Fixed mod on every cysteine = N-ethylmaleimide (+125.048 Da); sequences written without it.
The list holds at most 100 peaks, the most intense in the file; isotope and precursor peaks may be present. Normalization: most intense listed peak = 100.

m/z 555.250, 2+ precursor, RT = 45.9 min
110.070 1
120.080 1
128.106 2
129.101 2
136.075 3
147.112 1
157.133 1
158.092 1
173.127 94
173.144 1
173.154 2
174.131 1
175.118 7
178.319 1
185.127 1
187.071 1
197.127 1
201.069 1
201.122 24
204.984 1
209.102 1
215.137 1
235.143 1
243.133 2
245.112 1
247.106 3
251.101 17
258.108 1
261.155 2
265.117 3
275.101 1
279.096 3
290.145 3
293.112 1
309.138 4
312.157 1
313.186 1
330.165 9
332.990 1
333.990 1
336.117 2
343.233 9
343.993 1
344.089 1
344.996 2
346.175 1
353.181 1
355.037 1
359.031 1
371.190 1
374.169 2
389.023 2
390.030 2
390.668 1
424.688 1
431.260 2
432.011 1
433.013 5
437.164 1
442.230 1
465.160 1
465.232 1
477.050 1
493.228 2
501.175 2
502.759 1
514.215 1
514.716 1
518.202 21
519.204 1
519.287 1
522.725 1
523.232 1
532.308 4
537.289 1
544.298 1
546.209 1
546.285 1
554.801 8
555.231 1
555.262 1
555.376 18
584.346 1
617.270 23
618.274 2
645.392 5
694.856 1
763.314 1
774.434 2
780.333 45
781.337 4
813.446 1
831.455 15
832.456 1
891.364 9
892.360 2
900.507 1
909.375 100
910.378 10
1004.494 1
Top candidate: SIEYVCDR [0.99]
Chemical formula: C47H72N12O17S
Calculated mass: 1108.4859 Da
Intensity explained: 71%
Bonds covered: 6 of 7
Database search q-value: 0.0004
Measured neutral mass: 1108.485 Da
Order not fixed by the main ion series: S1-I2
Annotated peaks: 175.118 [y1]; 290.145 [y2]; 518.202 [y3]; 617.270 [y4]; 309.138 [y4++]; 780.333 [y5]; 390.668 [y5++]; 909.375 [y6]; 201.122 [b2]; 330.165 [b3]; 493.228 [b4]; 158.092 [y1-NH3]; 501.175 [y3-NH3]; 891.364 [y6-H2O]; 312.157 [b3-H2O]; 173.127 [a2]; 465.232 [a4]; 215.137 [int IE-CO]; 243.133 [int IE]; 265.117 [int EY-CO]; 275.101 [int EY-H2O]; 293.112 [int EY]; 344.089 [int CD]; 136.075 [imm(Y)]; 174.131 [a2 isotope]; 519.204 [y3 isotope]; 618.274 [y4 isotope]; 781.337 [y5 isotope]; 892.360 [y6-H2O isotope]; 910.378 [y6 isotope]
Likely co-fragmented peptide: DYGELTGLNK (2+), giving 147.112 [y1]; 261.155 [y2]; 279.096 [b2]; 336.117 [b3]; 431.260 [y4]; 465.160 [b4]; 532.308 [y5]; 645.392 [y6]; 774.434 [y7]; 831.455 [y8]

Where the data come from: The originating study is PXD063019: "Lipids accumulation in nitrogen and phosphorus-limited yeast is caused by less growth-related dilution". Species in the dataset: Yarrowia lipolytica and Rhodotorula toruloides. Conditions of this sample: strain: IFO0880; material: cells; method: label-free data-dependent acquisition, Orbitrap Fusion Lumos. Proteins were digested with trypsin. Fragmentation | HCD.